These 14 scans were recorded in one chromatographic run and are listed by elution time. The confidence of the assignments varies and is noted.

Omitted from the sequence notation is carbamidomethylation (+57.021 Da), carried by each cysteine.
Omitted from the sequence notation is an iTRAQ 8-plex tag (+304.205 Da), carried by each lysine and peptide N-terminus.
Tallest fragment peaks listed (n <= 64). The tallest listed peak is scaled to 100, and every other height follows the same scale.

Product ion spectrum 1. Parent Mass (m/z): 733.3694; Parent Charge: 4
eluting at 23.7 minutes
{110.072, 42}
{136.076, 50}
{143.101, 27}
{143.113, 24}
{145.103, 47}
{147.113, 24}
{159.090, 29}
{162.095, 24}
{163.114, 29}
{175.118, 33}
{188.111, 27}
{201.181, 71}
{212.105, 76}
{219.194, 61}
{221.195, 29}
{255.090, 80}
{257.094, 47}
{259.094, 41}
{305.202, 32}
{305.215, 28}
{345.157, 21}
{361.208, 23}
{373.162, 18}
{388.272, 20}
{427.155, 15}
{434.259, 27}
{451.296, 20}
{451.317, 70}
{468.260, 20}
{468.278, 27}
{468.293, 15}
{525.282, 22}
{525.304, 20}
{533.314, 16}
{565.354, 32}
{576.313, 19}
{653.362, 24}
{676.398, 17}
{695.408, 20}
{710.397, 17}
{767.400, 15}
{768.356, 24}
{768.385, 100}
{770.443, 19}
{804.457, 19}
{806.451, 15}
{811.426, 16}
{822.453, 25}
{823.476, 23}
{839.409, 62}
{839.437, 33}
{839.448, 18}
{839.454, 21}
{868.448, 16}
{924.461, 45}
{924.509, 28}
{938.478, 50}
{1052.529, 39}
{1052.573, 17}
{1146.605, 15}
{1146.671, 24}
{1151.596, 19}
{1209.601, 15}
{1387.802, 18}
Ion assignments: 451.317 y1, 565.354 y2, 822.453 y4, 468.278 b1, 525.304 b2, 653.362 b3, 768.385 b4, 839.409 b5, 938.478 b6, 1052.529 b7, 1151.596 b8, 676.398 y3-H2O, 804.457 y4-H2O, 811.426 a5, 136.076 Imm-Y
Matches:
* YGQDAVNVGDEGGFAPNIQENK, near certain
Formula: C113[13C]14H196N34[15N]2O43
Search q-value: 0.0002
Precursor neutral mass: 2929.448 Da

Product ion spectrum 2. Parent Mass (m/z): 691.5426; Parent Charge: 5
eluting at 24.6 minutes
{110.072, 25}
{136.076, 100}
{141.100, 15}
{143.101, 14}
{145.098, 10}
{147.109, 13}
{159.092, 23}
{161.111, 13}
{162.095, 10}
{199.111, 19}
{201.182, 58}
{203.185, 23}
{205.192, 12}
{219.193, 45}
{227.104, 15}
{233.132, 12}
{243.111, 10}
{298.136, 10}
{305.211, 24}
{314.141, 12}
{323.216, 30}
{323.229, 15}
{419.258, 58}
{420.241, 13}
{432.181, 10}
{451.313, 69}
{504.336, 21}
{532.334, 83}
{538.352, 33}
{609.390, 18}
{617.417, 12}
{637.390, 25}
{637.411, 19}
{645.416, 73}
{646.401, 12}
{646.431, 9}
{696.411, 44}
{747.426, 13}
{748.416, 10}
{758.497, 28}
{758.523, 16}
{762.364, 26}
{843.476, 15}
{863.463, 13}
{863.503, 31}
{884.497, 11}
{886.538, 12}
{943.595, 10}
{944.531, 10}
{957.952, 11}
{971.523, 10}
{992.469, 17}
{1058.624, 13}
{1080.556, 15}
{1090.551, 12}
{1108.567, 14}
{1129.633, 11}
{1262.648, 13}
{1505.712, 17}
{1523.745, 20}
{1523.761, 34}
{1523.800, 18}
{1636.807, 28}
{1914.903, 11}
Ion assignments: 451.313 y1, 637.390 y2, 863.503 y4, 532.334 b3, 747.426 b5, 884.497 b6, 971.523 b7, 1108.567 b8, 1523.745 b12, 762.364 b12++, 1636.807 b13, 1914.903 b15, 957.952 b15++, 748.416 y3-H2O, 1090.551 b8-H2O, 1262.648 b10-H2O, 1505.712 b12-H2O, 992.469 b16-H2O++, 504.336 a3, 314.141 internal-AAGN, 432.181 internal-GNYP, 110.072 Imm-H, 136.076 Imm-Y, 159.092 Imm-W, 305.211 intact tag
Matches:
* IGGTNHSHATQDLYDSIAAGNYPEWK, very likely
Formula: C139[13C]14H229N41[15N]2O48
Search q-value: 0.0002
Taxon: Arachis hypogaea
Precursor neutral mass: 3452.677 Da

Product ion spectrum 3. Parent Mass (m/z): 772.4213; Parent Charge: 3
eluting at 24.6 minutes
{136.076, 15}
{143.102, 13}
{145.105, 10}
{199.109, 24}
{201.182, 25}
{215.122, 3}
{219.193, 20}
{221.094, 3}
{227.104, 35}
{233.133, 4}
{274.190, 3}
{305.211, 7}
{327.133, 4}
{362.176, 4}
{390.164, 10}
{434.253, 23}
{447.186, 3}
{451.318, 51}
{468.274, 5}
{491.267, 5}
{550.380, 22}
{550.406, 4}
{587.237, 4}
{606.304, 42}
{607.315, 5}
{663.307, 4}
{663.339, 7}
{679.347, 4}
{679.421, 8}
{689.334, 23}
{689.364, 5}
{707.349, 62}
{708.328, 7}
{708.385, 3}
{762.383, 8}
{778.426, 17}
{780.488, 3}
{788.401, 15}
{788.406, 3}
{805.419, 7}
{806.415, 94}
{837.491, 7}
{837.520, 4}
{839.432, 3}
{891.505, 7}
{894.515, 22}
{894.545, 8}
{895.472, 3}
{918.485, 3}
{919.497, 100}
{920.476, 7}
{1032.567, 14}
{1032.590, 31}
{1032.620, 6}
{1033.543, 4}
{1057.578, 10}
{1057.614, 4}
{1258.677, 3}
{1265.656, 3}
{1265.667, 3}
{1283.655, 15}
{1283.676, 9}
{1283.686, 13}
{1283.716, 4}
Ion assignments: 451.318 y1, 550.380 y2, 679.421 y3, 780.488 y4, 837.491 y5, 894.515 y6, 1057.578 y7, 1283.676 y9, 434.253 b1, 491.267 b2, 606.304 b3, 707.349 b4, 806.415 b5, 919.497 b6, 1032.590 b7, 1258.677 b9, 1265.667 y9-H2O, 689.334 b4-H2O, 788.406 b5-H2O, 778.426 a5, 891.505 a6, 390.164 internal-PEY, 447.186 internal-PEYG, 136.076 Imm-Y, 305.211 intact tag
Matches:
* EGDTVLLPEYGGTEVK, near certain
Formula: C89[13C]14H167N23[15N]2O34
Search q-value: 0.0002
Taxon: Arachis hypogaea
Precursor neutral mass: 2314.242 Da

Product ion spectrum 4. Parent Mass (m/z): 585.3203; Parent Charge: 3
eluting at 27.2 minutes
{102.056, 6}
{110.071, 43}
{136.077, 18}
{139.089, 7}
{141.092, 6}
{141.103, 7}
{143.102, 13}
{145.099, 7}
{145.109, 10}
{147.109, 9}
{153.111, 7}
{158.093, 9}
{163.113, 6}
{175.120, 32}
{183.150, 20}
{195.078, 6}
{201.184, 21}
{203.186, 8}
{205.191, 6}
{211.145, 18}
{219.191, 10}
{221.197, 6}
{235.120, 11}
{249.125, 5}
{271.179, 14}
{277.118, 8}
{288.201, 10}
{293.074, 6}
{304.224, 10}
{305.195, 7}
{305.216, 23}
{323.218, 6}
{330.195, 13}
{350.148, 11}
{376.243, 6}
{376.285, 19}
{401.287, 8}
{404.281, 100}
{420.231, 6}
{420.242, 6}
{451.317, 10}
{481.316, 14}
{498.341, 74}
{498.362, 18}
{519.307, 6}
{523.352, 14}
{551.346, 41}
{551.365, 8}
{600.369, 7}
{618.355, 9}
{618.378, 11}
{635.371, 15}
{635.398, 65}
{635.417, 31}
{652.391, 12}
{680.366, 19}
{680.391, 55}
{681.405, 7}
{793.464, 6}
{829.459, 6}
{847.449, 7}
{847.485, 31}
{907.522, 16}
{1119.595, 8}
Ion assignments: 175.120 y1, 288.201 y2, 401.287 y3, 498.341 y4, 635.398 y5, 847.485 y7, 404.281 b1, 551.346 b2, 680.391 b3, 793.464 b4, 907.522 b5, 1119.595 b7, 158.093 y1-NH3, 271.179 y2-NH3, 481.316 y4-NH3, 618.378 y5-NH3, 829.459 y7-H2O, 376.285 a1, 523.352 a2, 652.391 a3, 183.150 internal-PI-CO, 211.145 internal-PI, 235.120 internal-HP, 249.125 internal-FE-CO, 277.118 internal-FE, 350.148 internal-PDH, 102.056 Imm-E, 110.071 Imm-H
Matches:
* VFEINPDHPIIR, near certain
Formula: C74[13C]7H128N21[15N]O21
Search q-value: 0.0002
Precursor neutral mass: 1752.939 Da

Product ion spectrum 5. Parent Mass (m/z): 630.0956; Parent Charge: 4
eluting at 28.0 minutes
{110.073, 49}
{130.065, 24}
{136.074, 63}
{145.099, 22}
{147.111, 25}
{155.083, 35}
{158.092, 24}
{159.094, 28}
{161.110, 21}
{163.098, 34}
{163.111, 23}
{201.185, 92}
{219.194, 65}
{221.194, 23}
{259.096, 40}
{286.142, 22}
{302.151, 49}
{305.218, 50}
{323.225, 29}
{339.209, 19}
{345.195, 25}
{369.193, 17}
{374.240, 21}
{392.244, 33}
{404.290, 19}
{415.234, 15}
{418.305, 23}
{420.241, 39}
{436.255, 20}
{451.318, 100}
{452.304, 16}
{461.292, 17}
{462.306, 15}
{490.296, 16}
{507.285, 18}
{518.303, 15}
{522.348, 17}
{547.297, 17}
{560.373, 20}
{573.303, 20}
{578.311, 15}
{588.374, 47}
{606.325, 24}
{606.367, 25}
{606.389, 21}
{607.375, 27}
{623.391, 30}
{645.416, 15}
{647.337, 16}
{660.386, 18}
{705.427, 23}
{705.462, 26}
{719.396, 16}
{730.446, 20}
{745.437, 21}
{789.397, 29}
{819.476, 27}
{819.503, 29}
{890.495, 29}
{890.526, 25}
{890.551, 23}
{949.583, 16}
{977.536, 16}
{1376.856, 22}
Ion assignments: 451.318 y1, 522.348 y2, 623.391 y3, 392.244 b1, 606.367 b3, 705.427 b4, 819.476 b5, 890.526 b6, 588.374 b3-H2O
Matches:
* SITVNAVAPGFIASDM(ox)TAK, toss-up
* SLTVNAVAPGFIASDM(ox)TAK, toss-up
Precursor neutral mass: 2516.353 Da

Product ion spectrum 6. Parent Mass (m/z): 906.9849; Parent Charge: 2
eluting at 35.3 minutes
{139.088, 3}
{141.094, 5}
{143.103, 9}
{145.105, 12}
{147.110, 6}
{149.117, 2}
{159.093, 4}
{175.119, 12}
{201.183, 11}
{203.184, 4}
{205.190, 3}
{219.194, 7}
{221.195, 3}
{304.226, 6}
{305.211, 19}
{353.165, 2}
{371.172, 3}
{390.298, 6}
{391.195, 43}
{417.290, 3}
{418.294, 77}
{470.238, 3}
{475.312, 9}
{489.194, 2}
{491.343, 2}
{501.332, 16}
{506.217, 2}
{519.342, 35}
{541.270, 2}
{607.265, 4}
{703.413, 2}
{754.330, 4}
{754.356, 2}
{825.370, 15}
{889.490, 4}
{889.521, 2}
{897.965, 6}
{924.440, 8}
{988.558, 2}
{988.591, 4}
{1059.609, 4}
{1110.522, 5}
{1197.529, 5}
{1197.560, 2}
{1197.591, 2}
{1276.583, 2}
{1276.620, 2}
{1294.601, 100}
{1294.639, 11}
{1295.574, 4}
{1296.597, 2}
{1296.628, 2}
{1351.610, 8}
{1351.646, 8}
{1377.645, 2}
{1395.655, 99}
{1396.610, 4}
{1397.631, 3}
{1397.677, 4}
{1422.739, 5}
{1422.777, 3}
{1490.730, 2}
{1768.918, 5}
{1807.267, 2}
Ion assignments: 175.119 y1, 391.195 y3, 506.217 y4, 607.265 y5, 754.330 y6, 825.370 y7, 924.440 y8, 1110.522 y9, 1197.560 y10, 1294.601 y11, 1395.655 y12, 418.294 b1, 519.342 b2, 889.521 b5, 988.591 b6, 1059.609 b7, 1422.739 b10, 489.194 y4-NH3, 1276.583 y11-H2O, 1377.645 y12-H2O, 501.332 b2-H2O, 390.298 a1, 491.343 a2, 897.965 prec-H2O++, 371.172 internal-PSW, 470.238 internal-PSWV, 159.093 Imm-W, 305.211 intact tag
Matches:
* ITPSWVAFTDSER, near certain
Formula: C75[13C]7H125N20[15N]O25
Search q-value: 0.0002
Precursor neutral mass: 1811.955 Da

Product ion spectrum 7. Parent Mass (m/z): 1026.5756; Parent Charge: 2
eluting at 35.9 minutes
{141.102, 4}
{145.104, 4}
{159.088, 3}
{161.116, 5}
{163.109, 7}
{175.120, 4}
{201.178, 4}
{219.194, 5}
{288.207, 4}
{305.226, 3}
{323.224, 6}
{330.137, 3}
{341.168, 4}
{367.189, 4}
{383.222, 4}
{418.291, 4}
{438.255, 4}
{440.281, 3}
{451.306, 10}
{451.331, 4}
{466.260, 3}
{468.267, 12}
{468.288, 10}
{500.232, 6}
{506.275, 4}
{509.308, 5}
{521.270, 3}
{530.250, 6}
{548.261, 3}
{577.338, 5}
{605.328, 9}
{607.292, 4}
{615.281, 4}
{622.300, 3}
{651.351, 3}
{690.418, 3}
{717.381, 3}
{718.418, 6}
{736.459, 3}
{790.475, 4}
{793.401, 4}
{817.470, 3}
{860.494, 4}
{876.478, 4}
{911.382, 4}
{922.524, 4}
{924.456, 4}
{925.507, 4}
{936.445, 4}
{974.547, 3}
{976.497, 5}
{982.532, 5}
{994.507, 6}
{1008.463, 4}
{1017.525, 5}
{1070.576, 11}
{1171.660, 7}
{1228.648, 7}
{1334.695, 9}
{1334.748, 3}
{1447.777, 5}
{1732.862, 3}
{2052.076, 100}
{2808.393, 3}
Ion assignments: 175.120 y1, 1070.576 y10, 1334.695 y12, 1447.777 y13, 468.267 b1, 605.328 b2, 718.418 b3, 982.532 b5, 440.281 a1, 577.338 a2, 690.418 a3
Matches:
* YHLYTPAEVEAVISR, very likely
Formula: C87[13C]7H146N23[15N]O27
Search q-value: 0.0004
Precursor neutral mass: 2051.137 Da

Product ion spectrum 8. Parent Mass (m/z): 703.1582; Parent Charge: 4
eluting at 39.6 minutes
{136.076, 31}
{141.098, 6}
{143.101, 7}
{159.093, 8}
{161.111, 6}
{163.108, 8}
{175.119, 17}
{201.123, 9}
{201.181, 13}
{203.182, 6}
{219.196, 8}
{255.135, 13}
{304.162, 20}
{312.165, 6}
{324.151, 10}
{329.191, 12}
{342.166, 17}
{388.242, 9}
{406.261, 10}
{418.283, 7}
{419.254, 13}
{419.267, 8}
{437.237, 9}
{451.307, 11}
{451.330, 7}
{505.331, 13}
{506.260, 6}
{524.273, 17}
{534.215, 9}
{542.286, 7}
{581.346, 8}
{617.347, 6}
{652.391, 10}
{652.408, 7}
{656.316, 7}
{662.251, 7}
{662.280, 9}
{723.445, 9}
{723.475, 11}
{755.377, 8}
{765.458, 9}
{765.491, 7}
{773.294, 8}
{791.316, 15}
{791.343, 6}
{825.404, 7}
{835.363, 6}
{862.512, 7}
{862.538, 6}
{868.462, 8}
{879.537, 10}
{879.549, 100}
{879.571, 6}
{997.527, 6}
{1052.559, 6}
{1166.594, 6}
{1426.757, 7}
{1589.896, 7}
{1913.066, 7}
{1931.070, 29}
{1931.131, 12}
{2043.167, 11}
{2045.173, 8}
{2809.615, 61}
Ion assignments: 175.119 y1, 329.191 y3, 879.549 y8, 2045.173 y19, 406.261 b1, 505.331 b2, 652.391 b3, 765.491 b4, 1589.896 b12, 1931.070 b15, 312.165 y3-NH3, 581.346 y5-NH3, 765.458 y7-NH3, 862.538 y8-NH3, 1913.066 b15-H2O
Matches:
* TVFIIGATNRPDIIDPALLRPGR, very likely
Formula: C120[13C]7H213N36[15N]O34
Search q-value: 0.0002
Precursor neutral mass: 2808.604 Da

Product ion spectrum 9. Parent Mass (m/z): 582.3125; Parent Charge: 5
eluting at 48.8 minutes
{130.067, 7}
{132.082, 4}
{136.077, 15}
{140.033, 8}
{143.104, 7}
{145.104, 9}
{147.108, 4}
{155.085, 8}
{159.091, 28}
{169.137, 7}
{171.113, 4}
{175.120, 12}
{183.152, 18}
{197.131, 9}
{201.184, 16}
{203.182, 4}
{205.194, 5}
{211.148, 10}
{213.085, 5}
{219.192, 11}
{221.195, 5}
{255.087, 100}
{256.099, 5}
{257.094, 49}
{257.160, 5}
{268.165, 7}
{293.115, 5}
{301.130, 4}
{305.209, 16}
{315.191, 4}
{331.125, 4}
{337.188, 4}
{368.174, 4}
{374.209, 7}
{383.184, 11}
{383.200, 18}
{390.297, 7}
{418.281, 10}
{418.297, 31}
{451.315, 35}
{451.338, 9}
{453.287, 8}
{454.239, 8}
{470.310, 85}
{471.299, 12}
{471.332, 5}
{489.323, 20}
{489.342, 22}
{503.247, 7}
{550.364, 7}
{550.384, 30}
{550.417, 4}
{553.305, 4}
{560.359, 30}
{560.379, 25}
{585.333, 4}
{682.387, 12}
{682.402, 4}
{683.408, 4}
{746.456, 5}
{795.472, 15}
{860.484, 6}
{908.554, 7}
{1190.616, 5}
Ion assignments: 451.315 y1, 550.384 y2, 418.297 b1, 489.342 b2, 560.379 b3, 746.456 b4, 860.484 b5, 1190.616 b8, 471.332 b2-H2O, 390.297 a1, 268.165 internal-PGL, 331.125 internal-SDQ, 374.209 internal-PIY, 136.077 Imm-Y, 159.091 Imm-W
Matches:
* IAAWNSDQLPIYEPGLDAVVK, very likely
Formula: C120[13C]14H211N31[15N]2O38
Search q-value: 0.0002
Taxon: Arachis hypogaea
Precursor neutral mass: 2906.526 Da

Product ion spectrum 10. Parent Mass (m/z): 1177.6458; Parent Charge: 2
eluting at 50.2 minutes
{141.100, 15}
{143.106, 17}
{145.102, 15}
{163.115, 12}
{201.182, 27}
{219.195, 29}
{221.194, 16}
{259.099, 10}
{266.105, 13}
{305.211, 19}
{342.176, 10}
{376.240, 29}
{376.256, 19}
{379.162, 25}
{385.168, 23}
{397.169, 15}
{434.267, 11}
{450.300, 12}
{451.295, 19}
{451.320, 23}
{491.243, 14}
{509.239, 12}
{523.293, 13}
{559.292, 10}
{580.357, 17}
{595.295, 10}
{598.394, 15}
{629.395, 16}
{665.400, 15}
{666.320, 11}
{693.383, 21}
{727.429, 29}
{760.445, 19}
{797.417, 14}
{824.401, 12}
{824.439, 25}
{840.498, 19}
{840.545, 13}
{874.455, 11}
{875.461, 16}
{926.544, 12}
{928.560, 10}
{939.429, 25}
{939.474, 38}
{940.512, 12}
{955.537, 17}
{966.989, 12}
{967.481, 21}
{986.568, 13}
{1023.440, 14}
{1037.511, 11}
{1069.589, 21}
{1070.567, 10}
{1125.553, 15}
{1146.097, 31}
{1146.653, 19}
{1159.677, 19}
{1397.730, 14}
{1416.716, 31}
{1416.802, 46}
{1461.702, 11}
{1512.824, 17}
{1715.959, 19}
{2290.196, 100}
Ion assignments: 451.320 y1, 580.357 y2, 727.429 y3, 840.498 y4, 955.537 y5, 1069.589 y6, 376.256 b1, 523.293 b2, 693.383 b4, 824.439 b5, 1512.824 y10-H2O, 629.395 b4-CH4SO, 665.400 a4, 305.211 intact tag
Matches:
* AM(ox)GIMNSFINDIFEK, near certain
Formula: C91[13C]14H168N24[15N]2O30S2
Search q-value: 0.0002
Precursor neutral mass: 2353.277 Da

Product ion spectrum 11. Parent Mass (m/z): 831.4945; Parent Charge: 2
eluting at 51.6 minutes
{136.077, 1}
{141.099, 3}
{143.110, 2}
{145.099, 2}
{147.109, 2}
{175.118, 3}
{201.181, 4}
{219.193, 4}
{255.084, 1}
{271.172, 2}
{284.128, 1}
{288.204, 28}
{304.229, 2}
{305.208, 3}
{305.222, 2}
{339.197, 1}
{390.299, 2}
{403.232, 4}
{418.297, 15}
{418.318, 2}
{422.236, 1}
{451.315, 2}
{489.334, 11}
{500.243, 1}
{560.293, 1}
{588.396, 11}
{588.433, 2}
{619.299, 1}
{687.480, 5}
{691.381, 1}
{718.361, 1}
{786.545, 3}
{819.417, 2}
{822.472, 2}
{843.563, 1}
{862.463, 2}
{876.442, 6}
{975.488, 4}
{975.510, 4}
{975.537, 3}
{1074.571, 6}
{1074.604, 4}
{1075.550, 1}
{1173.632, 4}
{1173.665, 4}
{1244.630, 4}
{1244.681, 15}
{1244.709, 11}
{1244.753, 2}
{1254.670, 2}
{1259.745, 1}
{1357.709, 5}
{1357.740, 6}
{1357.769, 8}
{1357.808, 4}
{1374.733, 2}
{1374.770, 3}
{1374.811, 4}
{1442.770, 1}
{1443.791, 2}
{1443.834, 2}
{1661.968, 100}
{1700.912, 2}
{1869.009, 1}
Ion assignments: 175.118 y1, 288.204 y2, 403.232 y3, 619.299 y5, 718.361 y6, 819.417 y7, 876.442 y8, 975.510 y9, 1074.571 y10, 1173.632 y11, 1244.681 y12, 418.297 b1, 489.334 b2, 588.396 b3, 687.480 b4, 786.545 b5, 843.563 b6, 1259.745 b10, 1374.770 b11, 271.172 y2-NH3, 500.243 y4-H2O, 390.299 a1, 822.472 prec-H2O++, 1661.968 prec
Matches:
* IAVVVGTVTDDIR, near certain
Formula: C66[13C]7H128N19[15N]O23
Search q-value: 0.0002
Taxon: Arachis hypogaea
Precursor neutral mass: 1660.974 Da

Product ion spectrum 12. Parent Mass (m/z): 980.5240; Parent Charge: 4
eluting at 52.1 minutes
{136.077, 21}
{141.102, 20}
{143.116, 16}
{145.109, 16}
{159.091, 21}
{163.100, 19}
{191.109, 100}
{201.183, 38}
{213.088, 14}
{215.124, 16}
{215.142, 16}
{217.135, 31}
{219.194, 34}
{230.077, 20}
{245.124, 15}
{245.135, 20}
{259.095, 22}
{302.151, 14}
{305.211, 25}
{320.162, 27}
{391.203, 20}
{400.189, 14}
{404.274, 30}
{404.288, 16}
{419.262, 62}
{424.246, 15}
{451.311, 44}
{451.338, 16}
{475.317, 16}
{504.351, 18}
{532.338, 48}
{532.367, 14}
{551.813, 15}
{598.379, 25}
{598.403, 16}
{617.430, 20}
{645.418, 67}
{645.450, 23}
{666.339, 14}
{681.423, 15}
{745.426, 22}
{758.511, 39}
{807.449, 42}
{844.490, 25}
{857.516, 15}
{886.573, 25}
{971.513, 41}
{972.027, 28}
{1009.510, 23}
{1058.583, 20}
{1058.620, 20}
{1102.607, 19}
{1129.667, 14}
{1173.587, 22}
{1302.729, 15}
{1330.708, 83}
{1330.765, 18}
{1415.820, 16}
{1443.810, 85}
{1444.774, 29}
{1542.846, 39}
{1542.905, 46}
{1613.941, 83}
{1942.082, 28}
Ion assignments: 451.311 y1, 598.379 y2, 745.426 y3, 1009.510 y5, 404.274 b1, 475.317 b2, 1102.607 b7, 551.813 b7++, 1330.708 b9, 1443.810 b10, 1542.905 b11, 1613.941 b12, 807.449 b12++, 1942.082 b15, 971.513 b15++, 681.423 y3-CH4SO, 1302.729 a9, 400.189 internal-QRD, 136.077 Imm-Y, 305.211 intact tag
Matches:
* VALQRDDVELVAVNDPFITTDYMTYM(ox)FK, very likely
Formula: C163[13C]14H276N40[15N]2O53S2
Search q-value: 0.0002
Precursor neutral mass: 3918.067 Da

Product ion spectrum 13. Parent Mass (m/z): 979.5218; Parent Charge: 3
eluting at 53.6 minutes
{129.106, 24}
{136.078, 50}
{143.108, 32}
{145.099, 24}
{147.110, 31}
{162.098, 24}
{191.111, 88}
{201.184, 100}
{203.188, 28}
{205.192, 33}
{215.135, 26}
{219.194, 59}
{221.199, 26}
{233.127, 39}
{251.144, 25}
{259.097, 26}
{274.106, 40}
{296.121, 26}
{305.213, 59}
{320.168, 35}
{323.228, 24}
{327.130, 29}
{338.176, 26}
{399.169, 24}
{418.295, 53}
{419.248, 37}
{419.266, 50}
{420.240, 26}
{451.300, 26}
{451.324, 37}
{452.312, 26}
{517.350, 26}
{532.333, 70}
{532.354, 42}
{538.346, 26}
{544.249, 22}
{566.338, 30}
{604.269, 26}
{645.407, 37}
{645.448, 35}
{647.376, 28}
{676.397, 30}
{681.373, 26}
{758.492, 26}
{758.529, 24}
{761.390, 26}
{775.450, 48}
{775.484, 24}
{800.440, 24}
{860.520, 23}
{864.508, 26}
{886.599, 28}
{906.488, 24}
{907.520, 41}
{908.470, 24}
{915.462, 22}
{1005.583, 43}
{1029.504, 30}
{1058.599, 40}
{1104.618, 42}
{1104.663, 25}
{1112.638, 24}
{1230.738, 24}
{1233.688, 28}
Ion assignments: 451.324 y1, 538.346 y2, 800.440 y4, 915.462 y5, 1029.504 y6, 418.295 b1, 532.333 b2, 676.397 b4, 775.450 b5, 906.488 b6, 1005.583 b7, 1104.618 b8, 1233.688 b9, 305.213 intact tag
Matches:
* LNSGVMVVEPSETLFNDMMSK, near certain
Formula: C113[13C]14H210N30[15N]2O40S3
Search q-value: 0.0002
Precursor neutral mass: 2935.544 Da

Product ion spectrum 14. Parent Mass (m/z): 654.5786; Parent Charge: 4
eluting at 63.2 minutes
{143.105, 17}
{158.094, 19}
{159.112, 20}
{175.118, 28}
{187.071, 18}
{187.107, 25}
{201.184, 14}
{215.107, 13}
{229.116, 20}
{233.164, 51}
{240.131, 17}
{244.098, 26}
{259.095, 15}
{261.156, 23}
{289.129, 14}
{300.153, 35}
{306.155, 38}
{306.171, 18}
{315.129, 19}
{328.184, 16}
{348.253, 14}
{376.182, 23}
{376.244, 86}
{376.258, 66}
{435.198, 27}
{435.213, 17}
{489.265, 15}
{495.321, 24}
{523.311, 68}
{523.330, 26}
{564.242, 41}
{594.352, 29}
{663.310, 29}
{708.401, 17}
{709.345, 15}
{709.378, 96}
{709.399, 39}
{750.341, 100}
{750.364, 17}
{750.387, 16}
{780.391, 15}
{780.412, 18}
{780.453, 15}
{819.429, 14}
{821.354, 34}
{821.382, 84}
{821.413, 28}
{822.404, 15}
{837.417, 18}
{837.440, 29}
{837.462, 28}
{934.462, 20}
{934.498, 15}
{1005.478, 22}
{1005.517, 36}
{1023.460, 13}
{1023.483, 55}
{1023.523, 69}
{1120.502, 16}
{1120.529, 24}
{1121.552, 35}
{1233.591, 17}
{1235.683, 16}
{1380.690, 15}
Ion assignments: 175.118 y1, 306.155 y2, 435.198 y3, 564.242 y4, 663.310 y5, 750.341 y6, 821.382 y7, 934.462 y8, 1005.517 y9, 1120.529 y10, 1233.591 y11, 1380.690 y12, 376.244 b1, 523.311 b2, 594.352 b3, 709.378 b4, 780.412 b5, 837.440 b6, 1023.523 b8, 158.094 y1-NH3, 289.129 y2-NH3, 819.429 b6-H2O, 1005.478 b8-H2O, 348.253 a1, 495.321 a2, 159.112 internal-SV-CO, 187.071 internal-AD, 187.107 internal-SV, 229.116 internal-ID, 233.164 internal-LF-CO, 261.156 internal-LF, 300.153 internal-IDA, 315.129 internal-ADAG, 328.184 internal-DVL, 376.182 internal-FID, 489.265 internal-LFID
Matches:
* AFADAGADVLFIDALASVEEMR, near certain
Formula: C109[13C]7H183N28[15N]O37S
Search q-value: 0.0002
Taxon: Arachis hypogaea
Precursor neutral mass: 2614.285 Da

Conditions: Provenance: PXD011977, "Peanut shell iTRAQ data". Source species: Arachis hypogaea. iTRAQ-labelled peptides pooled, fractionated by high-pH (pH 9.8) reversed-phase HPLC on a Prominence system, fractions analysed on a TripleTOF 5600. Experimental condition: run type: fraction series; material: shell; extract: high-pH reversed-phase peptide fraction; itraq channels: mixed treatment conditions. Cleavage enzyme: trypsin. Analysis was carried out on TripleTOF 5600.